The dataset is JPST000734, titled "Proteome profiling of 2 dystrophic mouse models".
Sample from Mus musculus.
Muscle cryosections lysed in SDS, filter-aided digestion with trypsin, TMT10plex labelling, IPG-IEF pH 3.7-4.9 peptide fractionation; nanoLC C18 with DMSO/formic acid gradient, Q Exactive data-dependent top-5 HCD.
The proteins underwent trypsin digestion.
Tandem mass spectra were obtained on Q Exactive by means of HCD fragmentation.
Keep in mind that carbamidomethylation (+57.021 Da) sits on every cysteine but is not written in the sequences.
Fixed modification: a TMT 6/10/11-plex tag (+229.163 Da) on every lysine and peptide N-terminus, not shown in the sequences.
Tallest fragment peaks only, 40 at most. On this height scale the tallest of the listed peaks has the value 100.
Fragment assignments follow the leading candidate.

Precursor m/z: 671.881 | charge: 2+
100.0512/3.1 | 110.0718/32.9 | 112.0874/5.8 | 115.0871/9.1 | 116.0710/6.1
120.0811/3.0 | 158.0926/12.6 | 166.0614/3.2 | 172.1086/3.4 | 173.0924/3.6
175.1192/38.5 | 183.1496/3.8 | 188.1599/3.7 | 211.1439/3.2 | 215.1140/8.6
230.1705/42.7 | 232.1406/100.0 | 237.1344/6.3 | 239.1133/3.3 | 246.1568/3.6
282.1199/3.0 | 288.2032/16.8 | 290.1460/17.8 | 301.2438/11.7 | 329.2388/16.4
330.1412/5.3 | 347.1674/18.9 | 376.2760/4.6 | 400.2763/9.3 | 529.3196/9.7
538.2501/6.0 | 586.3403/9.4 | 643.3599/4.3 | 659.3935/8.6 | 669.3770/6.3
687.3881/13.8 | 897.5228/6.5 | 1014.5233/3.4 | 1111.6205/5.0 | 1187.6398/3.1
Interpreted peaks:
175.1192 → y1 +R
232.1406 → y2 +G
347.1674 → y3 +D
1014.5233 → y10
329.2388 → b1 +V
400.2763 → b2 +A
529.3196 → b3 +E
586.3403 → b4 +G
687.3881 → b5 +T
897.5228 → b7 +PL
1111.6205 → b9 +VD
158.0926 → y1-NH3
215.1140 → y2-NH3
330.1412 → y3-NH3
669.3770 → b5-H2O
301.2438 → a1
659.3935 → a5
183.1496 → internal PL-CO
211.1439 → internal PL
112.0874 → immonium R-NH3
230.1705 → intact tag
Shortlist:
* VAEGTPLVDGR: very strong
Theoretical neutral mass: 1341.7455 Da
Explained intensity: 71%
Protein match: Delta(14)-sterol reductase LBR (Lbr, Q3U9G9)
Measured neutral mass: 1341.747 Da
Stretches of unproven order: P6-L7